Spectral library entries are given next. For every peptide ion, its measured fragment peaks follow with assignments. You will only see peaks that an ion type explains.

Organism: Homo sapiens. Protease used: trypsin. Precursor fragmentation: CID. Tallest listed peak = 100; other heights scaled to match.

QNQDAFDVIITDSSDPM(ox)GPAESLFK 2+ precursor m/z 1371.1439
243.106 <7> [b2]
469.167 <26> [b4-NH3]
486.188 <22> [b4]
494.294 <22> [y4]
540.210 <90> [b5-NH3]
623.347 <9> [y5]
704.303 <25> [b6]
791.430 <9> [y7]
802.313 <38> [b7-NH3]
819.324 <29> [b7]
848.446 <24> [y8]
901.374 <50> [b8-NH3]
918.386 <40> [b8]
1092.545 <100> [y10]
1144.568 <19> [b10]
1381.608 <7> [y13]
1496.675 <12> [y14]
1649.724 <9> [b15]
How sure: 0.98